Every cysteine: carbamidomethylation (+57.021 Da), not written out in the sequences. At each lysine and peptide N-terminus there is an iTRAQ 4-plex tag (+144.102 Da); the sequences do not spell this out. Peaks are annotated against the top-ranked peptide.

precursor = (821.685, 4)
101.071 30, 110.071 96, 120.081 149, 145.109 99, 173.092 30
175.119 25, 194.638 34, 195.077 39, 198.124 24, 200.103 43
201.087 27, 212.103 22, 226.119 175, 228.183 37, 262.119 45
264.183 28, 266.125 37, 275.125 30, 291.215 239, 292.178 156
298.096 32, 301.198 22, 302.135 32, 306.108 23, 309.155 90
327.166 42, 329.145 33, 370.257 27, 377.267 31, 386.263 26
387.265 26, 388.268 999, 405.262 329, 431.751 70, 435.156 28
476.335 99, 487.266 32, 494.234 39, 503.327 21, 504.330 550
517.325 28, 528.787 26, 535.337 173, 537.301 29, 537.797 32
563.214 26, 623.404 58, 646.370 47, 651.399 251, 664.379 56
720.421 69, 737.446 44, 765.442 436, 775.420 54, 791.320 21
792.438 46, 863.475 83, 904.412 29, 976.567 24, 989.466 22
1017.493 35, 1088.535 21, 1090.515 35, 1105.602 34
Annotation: 291.215 -> y1 +K; 388.268 -> y2 +P; 194.638 -> y2^2; 535.337 -> y3 +F; 664.379 -> y4 +E; 792.438 -> y5 +Q; 863.475 -> y6 +A; 976.567 -> y7 +I; 1105.602 -> y8 +E; 292.178 -> b1 +F; 405.262 -> b2 +L; 504.330 -> b3 +V; 651.399 -> b4 +F; 765.442 -> b5 +N; 370.257 -> y2-18; 517.325 -> y3-18; 646.370 -> y4-18; 264.183 -> a1; 377.267 -> a2; 476.335 -> a3; 623.404 -> a4; 737.446 -> a5; 173.092 -> internal TA; 198.124 -> internal PQ-28; 200.103 -> internal AQ; 201.087 -> internal AE; 212.103 -> internal NP; 226.119 -> internal PQ; 262.119 -> internal FN; 266.125 -> internal HQ; 275.125 -> internal HH; 298.096 -> internal CH; 302.135 -> internal TAE; 309.155 -> internal PQT-18; 327.166 -> internal PQT; 329.145 -> internal AQE; 435.156 -> internal CHH; 494.234 -> internal HQVE; 563.214 -> internal CHHQ; 101.071 -> imm. Q; 110.071 -> imm. H; 120.081 -> imm. F; 145.109 -> intact tag
Candidate sequences:
  FLVFNPQTAELLCHHQVEIAQEFPK - 0.99
Modifications: only the fixed ones | Formula: C146[13C]6H231N37[15N]2O40S | Calculated monoisotopic mass: 3282.7103 Da | Matched intensity: 88% | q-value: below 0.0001 | Source protein: glycerol kinase (Gykl1, Q8C635) | Species: Mus musculus | Precursor neutral mass: 3282.711 Da | Stretches of unproven order: P6-V17

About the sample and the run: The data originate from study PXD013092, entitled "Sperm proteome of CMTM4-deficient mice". The sample was prepared from Mus musculus. The sample: material: sperm; itraq mix: Cmtm4 knockout and wild type. Protease for the digest: trypsin. MS instrument: Q Exactive.